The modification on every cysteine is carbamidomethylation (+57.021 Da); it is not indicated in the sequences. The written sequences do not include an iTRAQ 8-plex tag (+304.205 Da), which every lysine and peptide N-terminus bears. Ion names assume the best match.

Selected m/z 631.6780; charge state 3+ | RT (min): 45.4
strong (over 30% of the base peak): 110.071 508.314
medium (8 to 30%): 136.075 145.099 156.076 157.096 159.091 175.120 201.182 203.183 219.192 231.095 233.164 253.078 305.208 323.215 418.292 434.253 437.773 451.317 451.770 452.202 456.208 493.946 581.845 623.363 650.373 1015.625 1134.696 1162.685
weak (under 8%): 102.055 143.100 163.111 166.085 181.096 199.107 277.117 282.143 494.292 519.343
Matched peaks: 166.085 y1 +F, 451.770 b5 2+, 1015.625 b6 +L, 508.314 b6 2+, 1162.685 b7 +F, 581.845 b7 2+, 650.373 b8 2+ +H, 277.117 y2-H2O, 1134.696 a7, 181.096 PT-H2O internal, 199.107 PT internal, 231.095 TE internal, 102.055 imm. E, 110.071 imm. H
Best candidate: RVENVLFHPTTEF
Certainty: weak, 60%
Measured neutral mass: 1892.012 Da

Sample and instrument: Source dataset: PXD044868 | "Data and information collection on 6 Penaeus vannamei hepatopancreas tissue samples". Origin (species): Penaeus vannamei. Proteins were cut into peptides with trypsin. Source instrument: Q Exactive HF.